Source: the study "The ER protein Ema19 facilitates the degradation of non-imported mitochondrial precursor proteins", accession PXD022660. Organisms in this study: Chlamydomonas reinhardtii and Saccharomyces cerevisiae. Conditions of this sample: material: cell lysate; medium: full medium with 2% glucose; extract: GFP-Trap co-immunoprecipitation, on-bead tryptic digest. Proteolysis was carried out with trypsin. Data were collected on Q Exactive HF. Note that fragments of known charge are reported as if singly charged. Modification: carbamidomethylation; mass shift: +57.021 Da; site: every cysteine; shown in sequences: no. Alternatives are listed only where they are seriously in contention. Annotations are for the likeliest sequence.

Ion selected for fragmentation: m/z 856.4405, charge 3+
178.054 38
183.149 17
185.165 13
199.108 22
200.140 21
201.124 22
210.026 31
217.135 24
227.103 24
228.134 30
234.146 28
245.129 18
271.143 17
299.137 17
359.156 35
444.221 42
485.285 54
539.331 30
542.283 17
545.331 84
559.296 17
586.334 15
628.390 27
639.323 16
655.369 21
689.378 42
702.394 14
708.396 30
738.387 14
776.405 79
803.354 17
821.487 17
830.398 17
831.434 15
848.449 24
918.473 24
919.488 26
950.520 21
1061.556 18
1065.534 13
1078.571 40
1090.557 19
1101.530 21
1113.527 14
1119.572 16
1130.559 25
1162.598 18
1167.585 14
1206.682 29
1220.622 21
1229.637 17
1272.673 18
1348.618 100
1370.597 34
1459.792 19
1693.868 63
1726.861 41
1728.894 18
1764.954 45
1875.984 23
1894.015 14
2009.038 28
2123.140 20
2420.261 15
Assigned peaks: {"y2": 234.146, "y5": 545.331, "y6": 708.396, "y7": 821.487, "y8": 950.520, "y9": 1078.571, "y10": 1206.682, "y15": 1764.954, "y16": 1894.015, "y17": 2009.038, "y18(2+)": 1061.556, "y21": 2420.261, "b2": 245.129, "b5": 559.296, "b7": 803.354, "b20(2+)": 1167.585, "y16-H2O": 1875.984, "a2": 217.135, "int PSN": 299.137}
First choice: FPSNLDEPSNFIKQELYPTLSK (prob. 99%)
Chemical formula: C118H179N27O37 | Theoretical neutral mass: 2566.2955 Da | Precursor mass error: +1.6 ppm | Bonds covered: 13 of 21 | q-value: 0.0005 | Source protein: U3 small nucleolar RNA-associated protein 20 (UTP20, P35194) | Position in protein: 1575-1596 | Measured neutral mass: 2566.300 Da